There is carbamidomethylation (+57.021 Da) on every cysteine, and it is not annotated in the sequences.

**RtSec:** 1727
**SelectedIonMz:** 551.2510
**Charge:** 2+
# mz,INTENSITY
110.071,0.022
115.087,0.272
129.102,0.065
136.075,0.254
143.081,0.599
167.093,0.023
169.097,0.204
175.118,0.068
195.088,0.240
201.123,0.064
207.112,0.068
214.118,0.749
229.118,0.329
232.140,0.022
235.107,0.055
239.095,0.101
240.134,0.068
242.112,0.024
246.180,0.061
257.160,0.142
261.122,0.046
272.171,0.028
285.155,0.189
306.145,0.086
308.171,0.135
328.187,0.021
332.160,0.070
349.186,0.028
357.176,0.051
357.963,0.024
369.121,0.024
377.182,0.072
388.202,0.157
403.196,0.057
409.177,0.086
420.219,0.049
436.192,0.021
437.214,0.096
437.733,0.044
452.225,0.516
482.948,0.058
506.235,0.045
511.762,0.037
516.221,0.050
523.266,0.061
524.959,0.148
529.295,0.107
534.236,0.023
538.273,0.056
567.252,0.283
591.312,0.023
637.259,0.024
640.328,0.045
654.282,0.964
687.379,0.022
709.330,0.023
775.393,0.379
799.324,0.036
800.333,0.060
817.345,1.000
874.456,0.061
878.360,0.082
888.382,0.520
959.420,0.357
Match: AAAAYSDGYGR (confident)
Formula: C47H68N14O17 | Error: -1.1 ppm | Matched intensity: 65% | Bond coverage: 8 of 10 | Protein match: RNA binding protein fox-1 homolog 2 (RBFOX2, O43251) | Species: Homo sapiens
Annotated peaks:
817.35	y7
654.28	y6
214.12	b3
143.08	b2
888.38	y8
452.23	y4
959.42	y9
567.25	y5
115.09	a2
136.08	Y immonium
285.16	b4
257.16	a4
306.15	internal AAY
409.18	y7^2
377.18	internal AAAY
175.12	y1
207.11	internal AY-CO
235.11	internal AY
637.26	y6-NH3
232.14	y2

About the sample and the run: Organism of origin: Homo sapiens. The peptide ions were fragmented by HCD.